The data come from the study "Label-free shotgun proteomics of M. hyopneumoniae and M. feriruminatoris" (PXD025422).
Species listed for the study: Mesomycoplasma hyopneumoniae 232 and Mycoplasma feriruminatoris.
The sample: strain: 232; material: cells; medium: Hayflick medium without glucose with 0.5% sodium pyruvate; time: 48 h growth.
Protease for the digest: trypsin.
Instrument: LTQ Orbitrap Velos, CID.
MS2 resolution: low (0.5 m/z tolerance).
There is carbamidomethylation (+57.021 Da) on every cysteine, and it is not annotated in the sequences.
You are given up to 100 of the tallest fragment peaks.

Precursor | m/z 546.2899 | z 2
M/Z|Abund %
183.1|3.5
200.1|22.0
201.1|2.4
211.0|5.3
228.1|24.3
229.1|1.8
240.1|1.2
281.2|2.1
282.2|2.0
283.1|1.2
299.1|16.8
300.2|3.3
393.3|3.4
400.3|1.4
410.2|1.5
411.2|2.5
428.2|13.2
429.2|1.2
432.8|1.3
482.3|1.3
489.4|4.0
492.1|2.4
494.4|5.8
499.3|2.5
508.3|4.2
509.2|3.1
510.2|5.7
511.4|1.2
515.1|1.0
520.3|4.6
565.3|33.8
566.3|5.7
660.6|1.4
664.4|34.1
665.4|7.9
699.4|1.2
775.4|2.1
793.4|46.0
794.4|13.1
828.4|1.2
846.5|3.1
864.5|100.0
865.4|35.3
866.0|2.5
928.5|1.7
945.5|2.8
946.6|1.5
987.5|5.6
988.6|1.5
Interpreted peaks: 393.3 (y3) | 508.3 (y4) | 565.3 (y5) | 664.4 (y6) | 793.4 (y7) | 864.5 (y8) | 489.4 (y9^2) | 228.1 (b2) | 299.1 (b3) | 428.2 (b4) | 945.5 (b9) | 775.4 (y7-H2O) | 211.0 (b2-NH3) | 281.2 (b3-H2O) | 410.2 (b4-H2O) | 411.2 (b4-NH3) | 510.2 (b5-NH3) | 828.4 (b8-H2O) | 200.1 (a2) | 499.3 (a5) | 429.2 (b4+i) | 511.4 (b5-NH3+i) | 665.4 (y6+i) | 794.4 (y7+i) | 865.4 (y8+i) | 946.6 (b9+i)
ID: NLAEVGDFVK
Conf.: 0.99
Modifications: none | Elemental formula: C49H78N12O16 | Monoisotopic mass: 1090.5659 Da | Precursor error: -0.6 ppm | Intensity explained: 87% | Order not shown by the fragments: F8-V9